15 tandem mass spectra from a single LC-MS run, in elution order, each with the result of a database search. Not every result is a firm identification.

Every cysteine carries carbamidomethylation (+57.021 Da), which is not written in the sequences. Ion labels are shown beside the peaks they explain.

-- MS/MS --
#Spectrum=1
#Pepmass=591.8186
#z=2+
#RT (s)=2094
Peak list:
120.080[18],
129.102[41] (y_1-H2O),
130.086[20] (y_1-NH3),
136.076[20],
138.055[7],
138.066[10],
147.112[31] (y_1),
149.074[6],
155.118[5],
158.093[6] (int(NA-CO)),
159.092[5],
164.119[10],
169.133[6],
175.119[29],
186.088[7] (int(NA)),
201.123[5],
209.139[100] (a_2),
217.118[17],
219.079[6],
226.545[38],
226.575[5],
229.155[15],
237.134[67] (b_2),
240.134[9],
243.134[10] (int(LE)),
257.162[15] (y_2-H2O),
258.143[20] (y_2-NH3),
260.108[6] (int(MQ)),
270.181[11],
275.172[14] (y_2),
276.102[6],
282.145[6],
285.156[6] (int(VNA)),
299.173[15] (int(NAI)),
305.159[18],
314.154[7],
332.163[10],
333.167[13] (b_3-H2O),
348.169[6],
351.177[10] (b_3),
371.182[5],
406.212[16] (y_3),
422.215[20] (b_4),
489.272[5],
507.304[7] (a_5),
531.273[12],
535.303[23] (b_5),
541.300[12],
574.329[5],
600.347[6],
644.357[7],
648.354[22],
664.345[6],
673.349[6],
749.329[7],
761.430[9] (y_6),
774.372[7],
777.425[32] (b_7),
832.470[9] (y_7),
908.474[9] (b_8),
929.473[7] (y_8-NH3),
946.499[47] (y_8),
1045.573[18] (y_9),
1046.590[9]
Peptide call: HVNAILEMQK
Chance of being right: 0.99
Modified residues: none
Formula: C51H87N15O15S
Monoisotopic mass: 1181.6227 Da
Cleavages seen: 8 of 9
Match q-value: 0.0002
Measured neutral mass: 1181.623 Da

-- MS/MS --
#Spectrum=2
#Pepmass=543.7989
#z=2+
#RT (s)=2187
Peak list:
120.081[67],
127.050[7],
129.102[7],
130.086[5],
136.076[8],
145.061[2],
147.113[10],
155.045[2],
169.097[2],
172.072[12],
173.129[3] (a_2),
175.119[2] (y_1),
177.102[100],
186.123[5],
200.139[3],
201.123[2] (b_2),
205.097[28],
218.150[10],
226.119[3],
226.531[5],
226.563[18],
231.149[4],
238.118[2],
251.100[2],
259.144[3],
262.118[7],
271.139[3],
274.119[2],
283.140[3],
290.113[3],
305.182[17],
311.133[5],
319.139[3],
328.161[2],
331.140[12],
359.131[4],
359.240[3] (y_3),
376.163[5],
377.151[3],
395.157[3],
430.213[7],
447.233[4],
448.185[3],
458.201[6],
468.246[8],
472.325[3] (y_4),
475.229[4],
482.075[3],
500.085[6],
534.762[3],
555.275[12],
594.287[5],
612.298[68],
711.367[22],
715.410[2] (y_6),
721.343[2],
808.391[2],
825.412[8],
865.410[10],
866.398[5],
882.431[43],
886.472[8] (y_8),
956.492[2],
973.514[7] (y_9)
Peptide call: LSGNNELLAR
Chance of being right: 0.90
Modified residues: none
Formula: C45H79N15O16
Monoisotopic mass: 1085.5829 Da
Cleavages seen: 6 of 9
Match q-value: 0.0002
Measured neutral mass: 1085.583 Da

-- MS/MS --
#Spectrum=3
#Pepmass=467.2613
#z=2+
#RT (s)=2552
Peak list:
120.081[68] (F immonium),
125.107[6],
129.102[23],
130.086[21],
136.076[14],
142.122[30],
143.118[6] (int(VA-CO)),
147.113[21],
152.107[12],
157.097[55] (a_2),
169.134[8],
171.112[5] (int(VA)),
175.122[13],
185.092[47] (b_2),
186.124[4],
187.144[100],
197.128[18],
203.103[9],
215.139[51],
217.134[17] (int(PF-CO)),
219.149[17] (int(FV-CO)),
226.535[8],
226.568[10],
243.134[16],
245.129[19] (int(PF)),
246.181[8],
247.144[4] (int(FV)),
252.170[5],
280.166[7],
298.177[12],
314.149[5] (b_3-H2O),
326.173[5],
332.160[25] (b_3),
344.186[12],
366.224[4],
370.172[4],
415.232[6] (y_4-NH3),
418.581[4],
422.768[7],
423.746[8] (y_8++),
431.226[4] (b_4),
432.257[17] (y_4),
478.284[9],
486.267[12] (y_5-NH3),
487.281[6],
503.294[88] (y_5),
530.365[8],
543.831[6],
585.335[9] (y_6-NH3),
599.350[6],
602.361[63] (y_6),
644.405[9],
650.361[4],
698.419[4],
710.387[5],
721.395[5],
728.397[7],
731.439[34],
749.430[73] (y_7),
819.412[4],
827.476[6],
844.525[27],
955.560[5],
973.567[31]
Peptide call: SPFVASGIR
Chance of being right: 0.99
Modified residues: none
Formula: C42H68N12O12
Monoisotopic mass: 932.5080 Da
Cleavages seen: 5 of 8
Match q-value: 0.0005
Measured neutral mass: 932.508 Da
Probably mixed in: LTTLELSNGKVVK, 3+, precursor 467.95. Ions: 147.113 = y_1; 215.139 = b_2; 246.181 = y_2; 530.365 = y_5; 644.405 = y_6; 731.439 = y_7; 844.525 = y_8; 973.567 = y_9

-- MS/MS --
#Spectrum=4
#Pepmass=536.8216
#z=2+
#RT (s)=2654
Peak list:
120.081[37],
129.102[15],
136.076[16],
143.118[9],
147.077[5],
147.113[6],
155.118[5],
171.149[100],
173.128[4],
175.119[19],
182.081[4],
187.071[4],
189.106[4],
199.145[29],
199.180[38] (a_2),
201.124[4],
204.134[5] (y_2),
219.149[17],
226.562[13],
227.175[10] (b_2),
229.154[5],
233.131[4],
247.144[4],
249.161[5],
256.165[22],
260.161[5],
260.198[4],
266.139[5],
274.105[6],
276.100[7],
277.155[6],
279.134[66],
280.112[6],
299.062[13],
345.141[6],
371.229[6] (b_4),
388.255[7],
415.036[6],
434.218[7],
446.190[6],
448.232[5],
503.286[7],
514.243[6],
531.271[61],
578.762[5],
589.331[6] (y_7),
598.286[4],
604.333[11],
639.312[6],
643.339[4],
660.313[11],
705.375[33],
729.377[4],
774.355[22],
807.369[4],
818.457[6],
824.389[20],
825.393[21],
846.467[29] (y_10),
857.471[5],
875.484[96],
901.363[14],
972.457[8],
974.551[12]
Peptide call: IISGLSAGAVKG
Chance of being right: 0.85
Modified residues: none
Formula: C47H85N13O15
Monoisotopic mass: 1071.6288 Da
Cleavages seen: 4 of 11
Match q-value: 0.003
Measured neutral mass: 1071.629 Da
Probably mixed in: VVGLTTDQIK, 2+, precursor 537.31. Ions: 147.113 = y_1; 199.145 = b_2; 256.165 = b_3; 260.198 = y_2; 388.255 = y_3; 604.333 = y_5; 705.375 = y_6; 818.457 = y_7; 875.484 = y_8; 974.551 = y_9

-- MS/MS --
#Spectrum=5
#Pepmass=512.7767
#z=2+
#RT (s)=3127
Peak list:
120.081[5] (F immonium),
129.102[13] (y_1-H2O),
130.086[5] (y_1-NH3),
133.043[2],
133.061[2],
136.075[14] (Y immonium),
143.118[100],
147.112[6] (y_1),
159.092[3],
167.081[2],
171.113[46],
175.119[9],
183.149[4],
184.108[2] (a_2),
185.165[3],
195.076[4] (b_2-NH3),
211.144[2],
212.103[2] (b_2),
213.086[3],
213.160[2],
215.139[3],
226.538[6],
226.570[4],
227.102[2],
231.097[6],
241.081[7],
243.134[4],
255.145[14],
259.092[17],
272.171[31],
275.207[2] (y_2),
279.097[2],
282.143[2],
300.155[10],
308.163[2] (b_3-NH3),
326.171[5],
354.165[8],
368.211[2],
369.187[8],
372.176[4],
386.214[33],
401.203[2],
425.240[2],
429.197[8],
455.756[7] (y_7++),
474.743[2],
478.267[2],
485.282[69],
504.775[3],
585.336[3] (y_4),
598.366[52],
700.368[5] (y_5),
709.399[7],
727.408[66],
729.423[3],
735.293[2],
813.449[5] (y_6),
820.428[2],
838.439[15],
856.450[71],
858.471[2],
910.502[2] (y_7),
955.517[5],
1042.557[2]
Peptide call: NPLDYFKK
Chance of being right: 0.90
Modified residues: none
Formula: C49H73N11O13
Monoisotopic mass: 1023.5389 Da
Cleavages seen: 6 of 7
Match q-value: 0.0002
Measured neutral mass: 1023.539 Da

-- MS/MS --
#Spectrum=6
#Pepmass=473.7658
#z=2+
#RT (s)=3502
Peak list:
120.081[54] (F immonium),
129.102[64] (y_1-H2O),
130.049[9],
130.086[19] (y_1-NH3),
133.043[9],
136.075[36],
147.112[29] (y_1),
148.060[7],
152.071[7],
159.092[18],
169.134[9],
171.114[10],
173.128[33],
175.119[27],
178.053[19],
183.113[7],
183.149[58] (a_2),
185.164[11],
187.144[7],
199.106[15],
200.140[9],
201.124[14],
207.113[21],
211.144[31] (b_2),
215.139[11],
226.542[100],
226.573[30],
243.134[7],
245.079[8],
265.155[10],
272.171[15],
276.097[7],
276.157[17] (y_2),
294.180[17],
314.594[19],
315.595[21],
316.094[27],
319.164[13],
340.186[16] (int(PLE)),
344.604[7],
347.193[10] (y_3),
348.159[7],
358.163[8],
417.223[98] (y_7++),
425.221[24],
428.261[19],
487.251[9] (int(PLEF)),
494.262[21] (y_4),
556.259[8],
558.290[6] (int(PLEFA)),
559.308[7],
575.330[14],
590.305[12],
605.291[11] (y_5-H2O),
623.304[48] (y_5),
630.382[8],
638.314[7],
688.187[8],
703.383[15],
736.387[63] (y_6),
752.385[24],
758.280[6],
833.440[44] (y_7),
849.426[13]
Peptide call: LPLEFAEK
Chance of being right: 0.99
Modified residues: none
Formula: C45H71N9O13
Monoisotopic mass: 945.5171 Da
Cleavages seen: 7 of 7
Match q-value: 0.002
Measured neutral mass: 945.517 Da

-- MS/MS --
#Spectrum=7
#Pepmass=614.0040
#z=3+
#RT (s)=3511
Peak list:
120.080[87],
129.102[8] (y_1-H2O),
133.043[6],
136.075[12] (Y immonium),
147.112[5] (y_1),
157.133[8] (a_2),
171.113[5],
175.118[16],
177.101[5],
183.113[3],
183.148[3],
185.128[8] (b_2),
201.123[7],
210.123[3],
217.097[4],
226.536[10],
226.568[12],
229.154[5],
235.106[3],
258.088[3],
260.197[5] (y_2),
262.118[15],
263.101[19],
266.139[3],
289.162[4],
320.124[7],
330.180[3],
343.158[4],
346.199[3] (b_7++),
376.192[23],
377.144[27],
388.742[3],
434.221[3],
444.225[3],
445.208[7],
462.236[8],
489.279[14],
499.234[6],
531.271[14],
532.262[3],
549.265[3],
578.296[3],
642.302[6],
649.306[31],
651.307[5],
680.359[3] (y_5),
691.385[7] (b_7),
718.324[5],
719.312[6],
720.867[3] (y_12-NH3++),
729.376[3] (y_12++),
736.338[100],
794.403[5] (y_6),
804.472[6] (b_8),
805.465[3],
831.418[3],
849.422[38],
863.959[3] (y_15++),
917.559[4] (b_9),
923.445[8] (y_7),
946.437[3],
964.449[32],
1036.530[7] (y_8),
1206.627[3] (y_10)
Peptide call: IAVVHNGIIENYQELK
Chance of being right: 0.90
Modified residues: none
Formula: C83H134N22O25
Monoisotopic mass: 1838.9890 Da
Cleavages seen: 11 of 15
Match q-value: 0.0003
Measured neutral mass: 1838.990 Da

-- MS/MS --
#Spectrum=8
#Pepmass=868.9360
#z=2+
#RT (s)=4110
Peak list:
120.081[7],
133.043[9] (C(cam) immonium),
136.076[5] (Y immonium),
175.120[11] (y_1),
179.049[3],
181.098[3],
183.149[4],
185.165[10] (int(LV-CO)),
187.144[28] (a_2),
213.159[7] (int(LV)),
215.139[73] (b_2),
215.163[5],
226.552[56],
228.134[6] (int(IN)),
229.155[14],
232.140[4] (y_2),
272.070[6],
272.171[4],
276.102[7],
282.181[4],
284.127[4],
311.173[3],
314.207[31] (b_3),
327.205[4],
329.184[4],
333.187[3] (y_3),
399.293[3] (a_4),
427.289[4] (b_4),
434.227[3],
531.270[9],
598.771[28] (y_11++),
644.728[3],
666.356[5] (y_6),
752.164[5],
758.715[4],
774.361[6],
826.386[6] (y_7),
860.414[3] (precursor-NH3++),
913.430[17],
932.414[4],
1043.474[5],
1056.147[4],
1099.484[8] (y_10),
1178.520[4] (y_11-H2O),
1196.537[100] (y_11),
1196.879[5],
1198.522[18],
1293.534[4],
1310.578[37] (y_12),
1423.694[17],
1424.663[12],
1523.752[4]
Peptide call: TLVINPGESCGYLTGR
Chance of being right: 0.99
Modified residues: only the fixed ones
Formula: C74H121N21O25S
Monoisotopic mass: 1735.8563 Da
Cleavages seen: 10 of 15
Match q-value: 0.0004
Measured neutral mass: 1735.857 Da

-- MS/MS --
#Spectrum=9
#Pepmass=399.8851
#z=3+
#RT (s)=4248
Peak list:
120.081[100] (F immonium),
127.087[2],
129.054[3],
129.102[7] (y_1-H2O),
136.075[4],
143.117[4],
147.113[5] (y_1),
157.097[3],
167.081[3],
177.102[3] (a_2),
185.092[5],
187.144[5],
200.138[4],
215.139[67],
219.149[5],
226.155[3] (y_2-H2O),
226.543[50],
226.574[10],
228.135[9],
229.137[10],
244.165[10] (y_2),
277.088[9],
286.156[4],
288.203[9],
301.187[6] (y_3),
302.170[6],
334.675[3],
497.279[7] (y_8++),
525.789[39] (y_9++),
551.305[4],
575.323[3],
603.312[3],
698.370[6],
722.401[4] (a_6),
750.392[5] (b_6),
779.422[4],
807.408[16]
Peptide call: FGLREFFGPK
Chance of being right: 0.99
Modified residues: none
Formula: C59H84N14O13
Monoisotopic mass: 1196.6342 Da
Cleavages seen: 6 of 9
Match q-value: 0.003
Measured neutral mass: 1196.633 Da

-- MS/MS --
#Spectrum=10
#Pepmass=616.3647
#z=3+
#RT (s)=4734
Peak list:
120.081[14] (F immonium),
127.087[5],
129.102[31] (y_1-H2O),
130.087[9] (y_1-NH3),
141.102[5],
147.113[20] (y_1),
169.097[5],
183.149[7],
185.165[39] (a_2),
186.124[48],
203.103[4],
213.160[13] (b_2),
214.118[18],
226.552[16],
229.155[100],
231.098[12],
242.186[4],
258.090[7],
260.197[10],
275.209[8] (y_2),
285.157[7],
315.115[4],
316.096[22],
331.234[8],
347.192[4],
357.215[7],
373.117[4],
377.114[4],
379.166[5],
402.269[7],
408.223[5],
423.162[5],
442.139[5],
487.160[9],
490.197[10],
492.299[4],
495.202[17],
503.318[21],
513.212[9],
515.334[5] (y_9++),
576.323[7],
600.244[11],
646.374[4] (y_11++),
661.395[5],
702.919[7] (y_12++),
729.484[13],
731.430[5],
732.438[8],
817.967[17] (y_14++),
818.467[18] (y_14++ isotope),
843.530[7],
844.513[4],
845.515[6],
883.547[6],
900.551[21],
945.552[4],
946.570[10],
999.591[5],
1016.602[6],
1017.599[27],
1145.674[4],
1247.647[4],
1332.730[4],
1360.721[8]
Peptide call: VITELFDFRPGAIIKK
Chance of being right: 0.90
Modified residues: none
Formula: C88H143N21O22
Monoisotopic mass: 1846.0717 Da
Cleavages seen: 6 of 15
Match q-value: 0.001
Measured neutral mass: 1846.072 Da
Probably mixed in: EGM(+15.99)GNIITAALK, 2+, precursor 617.33. Ions: 260.197 = y_2; 331.234 = y_3; 402.269 = y_4; 503.318 = y_5; 729.484 = y_7; 843.530 = y_8; 900.551 = y_9

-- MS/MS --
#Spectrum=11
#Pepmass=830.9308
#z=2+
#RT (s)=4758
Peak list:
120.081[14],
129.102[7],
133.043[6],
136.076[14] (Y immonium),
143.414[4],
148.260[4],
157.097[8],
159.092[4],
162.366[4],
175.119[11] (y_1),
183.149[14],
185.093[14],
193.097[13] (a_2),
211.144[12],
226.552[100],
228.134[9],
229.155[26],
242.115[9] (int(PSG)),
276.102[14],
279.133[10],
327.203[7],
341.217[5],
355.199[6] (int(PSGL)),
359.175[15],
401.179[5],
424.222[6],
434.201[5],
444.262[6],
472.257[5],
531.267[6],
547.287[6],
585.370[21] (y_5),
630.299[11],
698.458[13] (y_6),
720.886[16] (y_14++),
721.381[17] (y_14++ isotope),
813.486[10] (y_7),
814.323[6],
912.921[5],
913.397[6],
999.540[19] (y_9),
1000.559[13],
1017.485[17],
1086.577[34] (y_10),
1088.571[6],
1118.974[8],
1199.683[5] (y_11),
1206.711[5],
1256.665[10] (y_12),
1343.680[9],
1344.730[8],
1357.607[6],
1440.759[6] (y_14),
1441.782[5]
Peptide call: GYPSGLSGEDIPLISR
Chance of being right: 0.99
Modified residues: none
Formula: C73H117N19O25
Monoisotopic mass: 1659.8468 Da
Cleavages seen: 9 of 15
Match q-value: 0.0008
Measured neutral mass: 1659.847 Da

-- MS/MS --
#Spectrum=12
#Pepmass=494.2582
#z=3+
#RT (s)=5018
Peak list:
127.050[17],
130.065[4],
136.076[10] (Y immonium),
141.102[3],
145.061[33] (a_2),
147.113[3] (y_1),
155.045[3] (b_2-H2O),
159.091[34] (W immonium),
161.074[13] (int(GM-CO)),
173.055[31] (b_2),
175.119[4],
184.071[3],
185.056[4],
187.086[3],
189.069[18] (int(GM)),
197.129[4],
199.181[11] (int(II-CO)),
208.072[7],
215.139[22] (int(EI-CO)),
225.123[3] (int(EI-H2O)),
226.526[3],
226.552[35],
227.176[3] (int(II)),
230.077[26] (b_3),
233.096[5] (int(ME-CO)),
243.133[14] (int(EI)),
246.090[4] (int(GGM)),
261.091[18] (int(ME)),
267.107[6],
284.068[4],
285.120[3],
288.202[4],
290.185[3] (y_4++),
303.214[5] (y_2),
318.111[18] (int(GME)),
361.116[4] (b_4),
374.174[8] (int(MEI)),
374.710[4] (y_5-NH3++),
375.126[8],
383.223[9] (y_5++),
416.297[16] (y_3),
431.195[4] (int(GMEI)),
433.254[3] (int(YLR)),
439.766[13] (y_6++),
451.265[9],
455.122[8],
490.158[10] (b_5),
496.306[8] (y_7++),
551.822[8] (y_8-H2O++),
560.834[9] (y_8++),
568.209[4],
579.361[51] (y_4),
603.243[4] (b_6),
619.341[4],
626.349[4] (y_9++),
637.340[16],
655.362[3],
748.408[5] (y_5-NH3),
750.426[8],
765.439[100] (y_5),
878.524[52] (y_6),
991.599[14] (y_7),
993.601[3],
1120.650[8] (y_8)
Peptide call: DGGMEIIWYLRK
Chance of being right: 0.50
Close rivals: DGGMEIIWYIRK, probability 0.50
Measured neutral mass: 1479.753 Da

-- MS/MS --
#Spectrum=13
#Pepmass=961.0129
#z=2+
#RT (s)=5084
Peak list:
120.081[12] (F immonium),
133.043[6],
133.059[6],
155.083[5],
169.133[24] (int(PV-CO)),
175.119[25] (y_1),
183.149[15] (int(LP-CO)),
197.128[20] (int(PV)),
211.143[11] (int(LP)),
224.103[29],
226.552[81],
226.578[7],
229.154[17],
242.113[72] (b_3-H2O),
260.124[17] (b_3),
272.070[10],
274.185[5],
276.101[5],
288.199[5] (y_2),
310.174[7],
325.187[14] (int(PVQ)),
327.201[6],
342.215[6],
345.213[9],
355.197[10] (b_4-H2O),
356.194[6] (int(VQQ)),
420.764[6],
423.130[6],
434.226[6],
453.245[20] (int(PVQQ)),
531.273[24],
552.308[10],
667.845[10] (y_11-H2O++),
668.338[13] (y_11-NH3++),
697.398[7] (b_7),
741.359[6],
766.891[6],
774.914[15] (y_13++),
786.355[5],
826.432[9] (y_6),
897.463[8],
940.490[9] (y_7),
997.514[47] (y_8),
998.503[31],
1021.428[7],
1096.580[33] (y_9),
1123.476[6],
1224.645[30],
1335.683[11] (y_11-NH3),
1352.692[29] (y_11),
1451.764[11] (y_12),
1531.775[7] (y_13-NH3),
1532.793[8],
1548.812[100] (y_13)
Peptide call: GTTLPVQQVGNEFYVIR
Chance of being right: 0.99
Modified residues: none
Formula: C87H137N23O26
Monoisotopic mass: 1920.0105 Da
Cleavages seen: 11 of 16
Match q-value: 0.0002
Measured neutral mass: 1920.011 Da

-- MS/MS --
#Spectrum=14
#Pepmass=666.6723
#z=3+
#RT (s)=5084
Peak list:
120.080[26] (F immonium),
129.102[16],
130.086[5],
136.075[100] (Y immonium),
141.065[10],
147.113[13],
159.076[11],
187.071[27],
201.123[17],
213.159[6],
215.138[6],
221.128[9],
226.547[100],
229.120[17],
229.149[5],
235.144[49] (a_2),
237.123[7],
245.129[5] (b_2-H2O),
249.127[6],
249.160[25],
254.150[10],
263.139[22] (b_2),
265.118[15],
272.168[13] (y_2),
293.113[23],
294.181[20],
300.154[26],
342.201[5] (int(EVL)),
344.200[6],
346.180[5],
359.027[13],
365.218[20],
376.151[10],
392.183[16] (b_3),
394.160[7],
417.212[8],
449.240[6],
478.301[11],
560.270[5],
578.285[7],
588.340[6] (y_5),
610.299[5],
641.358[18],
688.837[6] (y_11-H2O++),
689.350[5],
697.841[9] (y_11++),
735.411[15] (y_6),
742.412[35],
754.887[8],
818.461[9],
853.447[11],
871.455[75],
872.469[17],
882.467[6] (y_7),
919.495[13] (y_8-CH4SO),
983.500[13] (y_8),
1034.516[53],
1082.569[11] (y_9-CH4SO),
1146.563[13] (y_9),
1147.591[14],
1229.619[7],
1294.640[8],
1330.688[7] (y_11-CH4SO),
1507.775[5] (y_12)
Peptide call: VYEVLTFYTM(+15.99)FSTKPR
Chance of being right: 0.99
Modified residues: oxidation on M10
Formula: C94H140N20O26S
Monoisotopic mass: 1996.9968 Da
Cleavages seen: 10 of 15
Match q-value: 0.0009
Measured neutral mass: 1996.995 Da
Probably mixed in: ADLYETYLAFK, 2+, precursor 667.34. Ions: 147.113 = y_1; 187.071 = b_2; 294.181 = y_2; 300.154 = b_3; 365.218 = y_3; 478.301 = y_4; 742.412 = y_6; 871.455 = y_7; 1034.516 = y_8

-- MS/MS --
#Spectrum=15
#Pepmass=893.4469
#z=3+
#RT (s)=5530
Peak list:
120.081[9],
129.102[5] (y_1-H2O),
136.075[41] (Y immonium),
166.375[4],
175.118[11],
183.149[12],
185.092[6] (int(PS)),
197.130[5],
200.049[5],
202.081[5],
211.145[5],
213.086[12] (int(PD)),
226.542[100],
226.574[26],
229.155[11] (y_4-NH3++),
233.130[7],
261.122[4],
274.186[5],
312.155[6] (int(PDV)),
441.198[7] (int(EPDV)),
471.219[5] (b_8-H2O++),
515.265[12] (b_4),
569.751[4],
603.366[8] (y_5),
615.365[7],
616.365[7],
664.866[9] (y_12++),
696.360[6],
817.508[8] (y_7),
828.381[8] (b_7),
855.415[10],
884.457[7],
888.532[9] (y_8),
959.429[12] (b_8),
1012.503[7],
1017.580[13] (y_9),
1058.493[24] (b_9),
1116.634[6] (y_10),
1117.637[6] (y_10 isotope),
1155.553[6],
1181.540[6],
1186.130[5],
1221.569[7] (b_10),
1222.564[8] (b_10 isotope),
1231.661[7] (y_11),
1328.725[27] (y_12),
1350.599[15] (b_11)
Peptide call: YIHTPSEMVYEPDVEATIELTIK
Chance of being right: 0.99
Modified residues: none
Formula: C121H188N26O40S
Monoisotopic mass: 2677.3197 Da
Cleavages seen: 12 of 22
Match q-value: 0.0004
Measured neutral mass: 2677.319 Da

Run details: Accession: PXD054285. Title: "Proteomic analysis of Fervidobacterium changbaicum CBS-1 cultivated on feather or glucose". Sample species: Fervidobacterium changbaicum. Sample conditions: strain: CBS-1; genome: CP026721. Digestion was done with trypsin. Note that the instrument was Orbitrap Exploris 480.